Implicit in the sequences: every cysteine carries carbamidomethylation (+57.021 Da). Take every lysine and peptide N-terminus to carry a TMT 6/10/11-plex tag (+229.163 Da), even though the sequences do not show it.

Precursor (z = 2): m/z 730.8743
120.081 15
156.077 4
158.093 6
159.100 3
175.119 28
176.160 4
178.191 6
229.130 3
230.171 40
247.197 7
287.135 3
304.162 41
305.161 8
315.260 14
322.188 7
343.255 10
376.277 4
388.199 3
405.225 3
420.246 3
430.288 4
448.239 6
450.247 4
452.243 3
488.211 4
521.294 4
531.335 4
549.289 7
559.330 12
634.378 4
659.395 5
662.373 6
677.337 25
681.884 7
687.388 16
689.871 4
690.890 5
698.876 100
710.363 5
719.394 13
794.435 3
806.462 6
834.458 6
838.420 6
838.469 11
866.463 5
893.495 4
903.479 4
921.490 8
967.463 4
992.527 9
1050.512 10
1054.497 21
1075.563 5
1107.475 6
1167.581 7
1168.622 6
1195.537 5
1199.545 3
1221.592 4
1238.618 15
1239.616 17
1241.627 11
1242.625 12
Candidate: ISEQFSAM(+15.99)FR - 0.99
Modifications: oxidation on M8; Monoisotopic mass: 1459.7332 Da; Precursor error: +0.6 ppm; Intensity explained: 55%; Protein's organism: Homo sapiens; Measured neutral mass: 1459.734 Da
Peak annotations:
120.081 imm. F
158.093 y1-NH3
175.119 y1
230.171 cleaved tag
305.161 y2-NH3
315.260 a1
322.188 y2
343.255 b1
405.225 y3-CH4SO
430.288 b2
531.335 a3
559.330 b3
659.395 a4
687.388 b4
698.876 p-CH4SO^2+
710.363 y6-CH4SO
806.462 a5
834.458 b5
838.420 y7-CH4SO
893.495 a6
903.479 b6-H2O
921.490 b6
967.463 y8-CH4SO
992.527 b7
1054.497 y9-CH4SO
1075.563 b8-CH4SO

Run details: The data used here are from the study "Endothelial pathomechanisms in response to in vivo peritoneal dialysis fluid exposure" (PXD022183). Sample origin: Homo sapiens. Digestion protease: trypsin. Spectra were acquired by HCD fragmentation; the instrument was Q Exactive.